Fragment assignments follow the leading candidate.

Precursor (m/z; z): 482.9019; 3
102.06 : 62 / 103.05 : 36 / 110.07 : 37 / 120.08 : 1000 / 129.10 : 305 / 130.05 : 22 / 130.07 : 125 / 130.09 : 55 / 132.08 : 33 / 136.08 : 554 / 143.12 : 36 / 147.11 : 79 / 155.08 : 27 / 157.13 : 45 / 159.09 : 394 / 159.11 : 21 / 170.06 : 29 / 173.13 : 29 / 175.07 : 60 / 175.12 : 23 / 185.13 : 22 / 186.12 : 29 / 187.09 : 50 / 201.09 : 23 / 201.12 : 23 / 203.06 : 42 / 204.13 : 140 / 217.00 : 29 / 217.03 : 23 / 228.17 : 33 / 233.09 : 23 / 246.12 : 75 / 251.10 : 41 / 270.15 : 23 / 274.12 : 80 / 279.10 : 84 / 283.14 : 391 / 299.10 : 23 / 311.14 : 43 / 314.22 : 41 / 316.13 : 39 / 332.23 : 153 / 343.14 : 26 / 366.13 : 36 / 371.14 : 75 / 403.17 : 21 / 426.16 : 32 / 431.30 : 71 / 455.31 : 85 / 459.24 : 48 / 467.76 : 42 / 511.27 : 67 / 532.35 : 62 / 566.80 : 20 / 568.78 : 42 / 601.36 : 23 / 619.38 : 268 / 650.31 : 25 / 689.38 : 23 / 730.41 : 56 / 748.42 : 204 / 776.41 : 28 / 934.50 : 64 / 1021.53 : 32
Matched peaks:
  102.06 Imm-E
  120.08 Imm-F
  129.10 y1-H2O
  130.09 y1-NH3
  136.08 Imm-Y
  147.11 y1
  159.09 Imm-W
  173.13 internal-TV-CO
  175.07 internal-DS-CO
  186.12 y2-H2O
  201.12 internal-TV
  203.06 internal-DS
  204.13 y2
  228.17 internal-VK
  246.12 internal-SW-CO
  251.10 internal-YD-CO
  274.12 internal-SW
  279.10 internal-YD
  283.14 a2
  311.14 b2
  314.22 y3-H2O
  316.13 internal-WE
  332.23 y3
  366.13 internal-YDS
  426.16 b3
  431.30 y4
  459.24 y8-NH3++
  467.76 y8++
  511.27 y9++
  532.35 y5
  568.78 y10++
  601.36 y6-H2O
  619.38 y6
  650.31 y11++
  730.41 y7-H2O
  748.42 y7
  934.50 y8
  1021.53 y9
Possible peptides:
1) FYDSWESTVKGK 0.99
Mods: none
Theoretical neutral mass: 1445.6827 Da
Mass error: +0.8 ppm
Cleavages seen: 11 of 11
Protein match: Serine/threonine-protein kinase WNK1 (Wnk1, P83741)
Protein positions: 283-294

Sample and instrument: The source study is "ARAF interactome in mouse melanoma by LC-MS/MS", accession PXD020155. The sample was taken from Mus musculus. NP40 lysis; anti-ARAF immunoprecipitation with protein-A magnetic beads; on-bead trypsin/LysC digestion; C18 StageTip desalting; nanoLC on a 50 cm C18 column; Q Exactive HF-X, data-dependent top-20 HCD, label-free. Sample conditions: strain: NRAS-mutated mouse melanoma cells; material: cultured melanoma cells; medium: HAM F-12 with 10% fetal bovine serum; extract: anti-ARAF immunoprecipitation, on-bead tryptic digest. Digestion protease: trypsin. Acquisition details: instrument Q Exactive HF-X, fragmentation HCD.